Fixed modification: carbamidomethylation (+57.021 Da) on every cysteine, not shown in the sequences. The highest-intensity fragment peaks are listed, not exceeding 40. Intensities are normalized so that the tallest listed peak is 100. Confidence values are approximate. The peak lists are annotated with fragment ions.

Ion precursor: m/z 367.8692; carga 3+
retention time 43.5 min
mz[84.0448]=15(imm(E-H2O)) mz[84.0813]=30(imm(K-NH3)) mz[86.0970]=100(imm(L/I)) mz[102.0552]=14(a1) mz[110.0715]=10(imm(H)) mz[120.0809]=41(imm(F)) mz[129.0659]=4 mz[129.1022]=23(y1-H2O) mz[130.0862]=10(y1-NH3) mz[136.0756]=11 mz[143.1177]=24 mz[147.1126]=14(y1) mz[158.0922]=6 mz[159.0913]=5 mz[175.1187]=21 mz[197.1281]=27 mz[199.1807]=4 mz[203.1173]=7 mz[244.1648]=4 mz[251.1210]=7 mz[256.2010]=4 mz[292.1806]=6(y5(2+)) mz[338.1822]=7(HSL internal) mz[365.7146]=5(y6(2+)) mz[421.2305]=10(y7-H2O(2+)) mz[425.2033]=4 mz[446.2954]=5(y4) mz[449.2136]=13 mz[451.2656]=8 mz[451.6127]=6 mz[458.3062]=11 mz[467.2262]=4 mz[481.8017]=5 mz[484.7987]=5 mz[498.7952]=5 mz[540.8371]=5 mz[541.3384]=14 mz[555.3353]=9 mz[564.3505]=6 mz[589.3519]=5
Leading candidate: ELEFHSLVK (high)
Monoisotopic mass: 1100.5866 Da
Explained intensity: 57%
Cleavages seen: 4 of 8
Neutral mass: 1100.586 Da

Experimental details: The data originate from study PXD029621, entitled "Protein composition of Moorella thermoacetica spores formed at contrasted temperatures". Organism of origin: Moorella thermoacetica ATCC 39073. Spores lysed by bead beating, proteins given a short SDS-PAGE migration and in-gel trypsin digestion; nanoLC C18 75-min gradient on a Q Exactive Plus, data-dependent HCD, label-free spectral counting. Recorded for this sample: strain: ATCC 39073; material: spores; treatment: sporulation at 55 °C; medium: meat liver agar; extract: total spore protein extract. The digesting enzyme was trypsin. The instrument was Exactive Plus, and the fragmentation method was HCD.